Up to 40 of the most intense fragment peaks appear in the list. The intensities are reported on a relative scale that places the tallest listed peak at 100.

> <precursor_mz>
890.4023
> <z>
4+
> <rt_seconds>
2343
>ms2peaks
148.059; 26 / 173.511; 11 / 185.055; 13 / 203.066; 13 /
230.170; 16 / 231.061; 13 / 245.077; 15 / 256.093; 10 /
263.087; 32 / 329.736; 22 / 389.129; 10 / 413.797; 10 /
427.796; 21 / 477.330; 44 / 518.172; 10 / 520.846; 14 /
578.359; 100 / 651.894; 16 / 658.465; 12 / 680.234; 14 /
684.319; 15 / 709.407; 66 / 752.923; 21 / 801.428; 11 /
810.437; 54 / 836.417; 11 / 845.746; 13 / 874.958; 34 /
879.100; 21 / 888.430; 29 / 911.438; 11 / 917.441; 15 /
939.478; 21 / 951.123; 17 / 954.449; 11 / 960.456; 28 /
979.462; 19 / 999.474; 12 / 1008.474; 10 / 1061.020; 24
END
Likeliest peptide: [TMT6plex]-AK[TMT6plex]PVVSDFDSDEEQDEREQSEGSGTDDE, probability 0.99
Mods: a TMT 6/10/11-plex tag on the N-terminus and a TMT 6/10/11-plex tag on K2
Error: -0.2 ppm
Backbone bonds with an ion: 20 of 27
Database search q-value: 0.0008
Organism: Homo sapiens
Precursor neutral mass: 3557.580 Da
Order taken from the database: A1-K2, P3-V4, Q14-D15, E16-E18, G24-D26
Ion assignments:
- 148.059: y_1
- 185.055: SD-H2O internal
- 203.066: SD internal
- 230.170: intact tag
- 231.061: DD internal
- 245.077: y_2-H2O
- 263.087: y_2
- 329.736: b_2++
- 389.129: GTDD internal
- 427.796: b_4++
- 477.330: b_5++
- 518.172: y_5-H2O
- 520.846: b_6++
- 578.359: b_7++
- 651.894: b_8++
- 658.465: b_2
- 680.234: y_7
- 709.407: b_9++
- 752.923: b_10++
- 801.428: b_11-H2O++
- 810.437: b_11++
- 845.746: b_18+++
- 874.958: b_12++
- 888.430: b_19+++
- 917.441: b_20+++
- 939.478: b_13++
- 960.456: b_21+++
- 979.462: b_22+++
- 1008.474: b_23+++
- 1061.020: b_15++

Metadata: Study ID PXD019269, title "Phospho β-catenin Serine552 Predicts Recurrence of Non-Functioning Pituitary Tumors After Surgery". The sample was prepared from Homo sapiens. Sample conditions: material: pituitary tumour tissue; clinical group: non-functioning pituitary tumour; extract: TiO2 phosphopeptide enrichment; tmt channels: non-invasive/non-recurrent (126), invasive (127, 129), recurrent (130); fraction: bRPLC fraction 2. Enzyme used for proteolysis: trypsin. These are HCD spectra acquired on LTQ Orbitrap.